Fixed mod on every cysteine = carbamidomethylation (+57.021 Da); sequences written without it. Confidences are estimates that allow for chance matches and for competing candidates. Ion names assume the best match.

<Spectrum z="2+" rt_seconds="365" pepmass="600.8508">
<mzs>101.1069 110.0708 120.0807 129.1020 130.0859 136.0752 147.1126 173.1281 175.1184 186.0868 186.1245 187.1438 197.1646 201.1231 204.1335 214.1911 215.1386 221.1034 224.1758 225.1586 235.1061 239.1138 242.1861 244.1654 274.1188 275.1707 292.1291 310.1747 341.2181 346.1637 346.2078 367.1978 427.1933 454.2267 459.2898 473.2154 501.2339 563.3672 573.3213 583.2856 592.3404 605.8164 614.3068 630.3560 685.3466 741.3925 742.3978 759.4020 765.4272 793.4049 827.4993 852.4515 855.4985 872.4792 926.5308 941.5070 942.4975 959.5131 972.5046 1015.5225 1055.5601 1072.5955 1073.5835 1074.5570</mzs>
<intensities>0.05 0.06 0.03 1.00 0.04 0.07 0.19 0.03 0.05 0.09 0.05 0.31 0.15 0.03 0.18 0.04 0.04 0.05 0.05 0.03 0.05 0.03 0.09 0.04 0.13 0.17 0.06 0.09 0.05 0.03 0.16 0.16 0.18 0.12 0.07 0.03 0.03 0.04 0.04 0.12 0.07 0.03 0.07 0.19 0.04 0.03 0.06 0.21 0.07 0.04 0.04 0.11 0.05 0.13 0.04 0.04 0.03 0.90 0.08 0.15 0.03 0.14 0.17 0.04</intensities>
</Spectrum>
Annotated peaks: y1 +K (147.1126), y2 +G (204.1335), y3 +A (275.1707), y4 +A (346.2078), y5 +I (459.2898), y7 +GN (630.3560), y8 +E (759.4020), y9 +I (872.4792), y10 +S (959.5131), y11 +I (1072.5955), b2 +KI (242.1861), b8 (855.4985), b9 +A (926.5308), y1-H2O (129.1020), y1-NH3 (130.0859), y2-H2O (186.1245), y8-H2O (741.3925), y10-H2O (941.5070), y10-NH3 (942.4975), y11-NH3 (1055.5601), b2-H2O (224.1758), b2-NH3 (225.1586), a1 (101.1069), a2 (214.1911), a8 (827.4993), p-NH3++ (592.3404), internal-IS-CO (173.1281), internal-IS (201.1231)
Rank 1: KISIEGNIAAGK
ID confidence: confident, 99%
PTMs: none | Formula: C52H93N15O17 | Mass error: -0.3 ppm | Matched intensity: 59% | Bonds covered: 10 of 11 | Measured neutral mass: 1199.687 Da

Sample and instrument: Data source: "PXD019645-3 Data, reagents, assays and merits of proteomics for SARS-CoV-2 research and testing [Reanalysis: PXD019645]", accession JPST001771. Sample details: material: cells. The peptides result from digestion with trypsin. Run on Orbitrap Fusion Lumos.